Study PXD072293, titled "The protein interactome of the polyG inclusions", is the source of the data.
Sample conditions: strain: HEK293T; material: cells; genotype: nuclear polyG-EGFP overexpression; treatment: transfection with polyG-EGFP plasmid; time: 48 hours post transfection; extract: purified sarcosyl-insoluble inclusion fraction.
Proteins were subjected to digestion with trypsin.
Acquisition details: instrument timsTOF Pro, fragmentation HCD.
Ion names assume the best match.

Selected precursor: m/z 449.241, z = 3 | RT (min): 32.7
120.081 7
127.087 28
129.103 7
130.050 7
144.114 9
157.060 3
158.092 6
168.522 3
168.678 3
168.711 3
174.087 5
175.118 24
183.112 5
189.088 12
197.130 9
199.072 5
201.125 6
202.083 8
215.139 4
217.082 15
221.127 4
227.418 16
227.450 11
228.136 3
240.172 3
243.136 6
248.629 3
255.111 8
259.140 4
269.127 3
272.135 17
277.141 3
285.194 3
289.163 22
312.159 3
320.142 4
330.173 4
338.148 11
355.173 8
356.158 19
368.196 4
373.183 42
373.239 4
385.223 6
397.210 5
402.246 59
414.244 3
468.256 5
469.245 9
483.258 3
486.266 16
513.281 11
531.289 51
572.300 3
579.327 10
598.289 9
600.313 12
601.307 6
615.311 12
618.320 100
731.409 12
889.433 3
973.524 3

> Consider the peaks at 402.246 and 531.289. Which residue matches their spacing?
The distance between the peaks is 129.043, which fits the residue mass of glutamate (E), 129.043.

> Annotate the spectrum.
175.118 -> y1 +R, 289.163 -> y2 +N, 402.246 -> y3 +L, 531.289 -> y4 +E, 618.320 -> y5 +S, 731.409 -> y6 +I, 973.524 -> y8 +IE, 202.083 -> b2 +NS, 373.183 -> b3 +K[Carbamyl], 486.266 -> b4 +I, 615.311 -> b5 +E, 158.092 -> y1-NH3, 272.135 -> y2-NH3, 385.223 -> y3-NH3, 513.281 -> y4-H2O, 600.313 -> y5-H2O, 355.173 -> b3-H2O, 356.158 -> b3-NH3, 468.256 -> b4-H2O, 469.245 -> b4-NH3, 598.289 -> b5-NH3, 174.087 -> a2, 183.112 -> int(IS-H2O), 189.088 -> int(SE-CO), 199.072 -> int(SE-H2O), 201.125 -> int(IS), 215.139 -> int(IE-CO), 217.082 -> int(SE), 228.136 -> int(LN), 243.136 -> int(IE), 259.140 -> int(SK[Carbamyl]), 285.194 -> int(K[Carbamyl]I)

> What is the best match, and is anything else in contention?
NSK[Carbamyl]IEISELNR (prob. 90%)

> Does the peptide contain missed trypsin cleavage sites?
None present.

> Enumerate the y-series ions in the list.
y1, y2, y3, y4, y5, y6 and y8.